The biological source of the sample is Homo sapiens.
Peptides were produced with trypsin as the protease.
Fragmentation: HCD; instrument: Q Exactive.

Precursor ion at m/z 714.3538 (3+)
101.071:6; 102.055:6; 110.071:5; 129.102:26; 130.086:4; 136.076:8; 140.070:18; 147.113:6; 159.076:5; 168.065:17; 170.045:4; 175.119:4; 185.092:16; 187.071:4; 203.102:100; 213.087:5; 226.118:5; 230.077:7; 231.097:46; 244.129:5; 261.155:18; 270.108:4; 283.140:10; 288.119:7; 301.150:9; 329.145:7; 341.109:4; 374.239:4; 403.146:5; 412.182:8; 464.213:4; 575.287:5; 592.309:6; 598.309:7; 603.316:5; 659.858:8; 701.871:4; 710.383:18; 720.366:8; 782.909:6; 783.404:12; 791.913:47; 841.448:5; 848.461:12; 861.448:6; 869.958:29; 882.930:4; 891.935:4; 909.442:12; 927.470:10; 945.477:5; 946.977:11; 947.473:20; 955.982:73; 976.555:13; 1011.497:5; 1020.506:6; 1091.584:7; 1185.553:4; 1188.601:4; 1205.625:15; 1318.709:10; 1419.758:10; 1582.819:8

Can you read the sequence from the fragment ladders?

The 3+ precursor ion, m/z 714.3538, has neutral mass 2140.040 Da.

Beginning at water plus a proton (19.018), read the y ions from the C-terminus:
y1 147.113: +128.095 = K
y2 261.155: +114.042 = N
y3 374.239: +113.084 = L/I
y? 592.309: +218.070 = possibly A + M(+15.99), or M + S (order not shown)
y? 720.366: +128.057 = Q
y? 848.461: +128.095 = K
y? 976.555: +128.094 = K
y? 1091.584: +115.029 = D
y? 1205.625: +114.041 = N
y? 1318.709: +113.084 = L/I
y? 1419.758: +101.049 = T
y? 1582.819: +163.061 = Y
The last y ion falls 558.23 short of MH+, which corresponds to a gap that this step does not resolve

The b-ion series, read from the N-terminus, with a start of 1.007 (one proton):
b2 231.097: +230.090 = possibly E + T, or M + V (order not shown)
b3 288.119: +57.022 = G
b4 403.146: +115.027 = D

Given the precursor mass, the b ion at 403.146 and the y ion at 1582.819 break bonds that are 156.09 apart: possibly R, or G + V (order not shown)

These steps get as far as {230.090}GD{156.09}YTLNDKKQ{218.070}LNK, leaving the gaps open. Each L may be isoleucine.

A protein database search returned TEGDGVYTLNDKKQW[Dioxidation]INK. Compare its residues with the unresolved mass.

The gap of 230.090 is TE, calculated 230.090.
The gap of 156.09 is GV, calculated 156.090.
The gap of 218.070 is W[Dioxidation], calculated 218.069.
Total: 2140.044 Da calculated, 2140.040 Da from the precursor.

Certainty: 90%
Fragment matches: 101.071 = Q immonium, 102.055 = E immonium, 129.102 = y1-H2O, 130.086 = y1-NH3, 136.076 = Y immonium, 147.113 = y1, 159.076 = internal-EG-CO, 187.071 = internal-EG, 203.102 = a2, 213.087 = b2-H2O, 230.077 = internal-ND, 231.097 = b2, 244.129 = y2-NH3, 261.155 = y2, 270.108 = b3-H2O, 288.119 = b3, 329.145 = internal-GDGV, 374.239 = y3, 403.146 = b4, 575.287 = y4-NH3, 592.309 = y4, 603.316 = y9 2+, 659.858 = y10 2+, 701.871 = y11-NH3 2+, 710.383 = y11 2+, 720.366 = y5, 782.909 = y12-H2O 2+, 783.404 = y12-NH3 2+, 791.913 = y12 2+, 841.448 = y13 2+, 848.461 = y6, 861.448 = y14-NH3 2+, 869.958 = y14 2+, 927.470 = y15 2+, 946.977 = y16-H2O 2+, 947.473 = y16-NH3 2+, 955.982 = y16 2+, 976.555 = y7, 1011.497 = y17-H2O 2+, 1020.506 = y17 2+, 1091.584 = y8, 1188.601 = y9-NH3, 1205.625 = y9, 1318.709 = y10, 1419.758 = y11, 1582.819 = y12